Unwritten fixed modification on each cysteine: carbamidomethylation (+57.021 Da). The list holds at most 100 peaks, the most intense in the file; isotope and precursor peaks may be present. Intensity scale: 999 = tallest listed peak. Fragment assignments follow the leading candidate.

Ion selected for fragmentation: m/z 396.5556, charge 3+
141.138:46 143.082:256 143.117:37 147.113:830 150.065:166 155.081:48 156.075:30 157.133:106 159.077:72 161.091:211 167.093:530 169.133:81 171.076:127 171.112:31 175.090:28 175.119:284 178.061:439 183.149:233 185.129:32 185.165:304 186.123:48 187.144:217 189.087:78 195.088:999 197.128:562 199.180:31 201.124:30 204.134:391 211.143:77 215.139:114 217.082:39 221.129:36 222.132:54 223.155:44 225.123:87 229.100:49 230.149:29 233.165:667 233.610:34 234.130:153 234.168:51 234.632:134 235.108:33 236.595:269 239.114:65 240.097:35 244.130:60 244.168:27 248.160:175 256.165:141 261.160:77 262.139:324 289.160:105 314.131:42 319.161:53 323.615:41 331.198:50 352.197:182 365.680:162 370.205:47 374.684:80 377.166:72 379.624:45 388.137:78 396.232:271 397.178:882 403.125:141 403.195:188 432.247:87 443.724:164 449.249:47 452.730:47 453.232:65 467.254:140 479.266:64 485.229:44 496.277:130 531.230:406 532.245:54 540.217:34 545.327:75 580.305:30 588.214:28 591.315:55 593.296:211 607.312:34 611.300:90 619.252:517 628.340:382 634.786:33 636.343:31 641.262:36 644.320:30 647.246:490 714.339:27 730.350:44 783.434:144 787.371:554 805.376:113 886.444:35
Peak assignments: y1 +K (147.113), y2 +G (204.134), y3 +N[Deamidated] (319.161), y4 +L (432.247), y5 +I (545.327), y7 +TH (783.434), b2 +GH (195.088), y2-H2O (186.123), a2 (167.093), LTH internal (352.197), HPLT internal (449.249)
Potential peptides: {"GHPLTHILN[Deamidated]GK": "99%"}
Precursor mass error: -0.7 ppm
Intensity explained: 22%
Backbone bonds with an ion: 7 of 10
Residues the ladder does not order: G1-H2, P3-L4, T5-H6

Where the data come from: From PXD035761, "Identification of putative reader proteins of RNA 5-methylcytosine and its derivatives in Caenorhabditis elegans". Species of origin: Caenorhabditis elegans. Sample details: material: whole worm lysate, RNA bait pulldown; time: gravid adult; medium: NGM plates with E. coli HB101. The peptides result from digestion with trypsin. MS instrument: Q Exactive. Note that fragments of known charge are reported as if singly charged.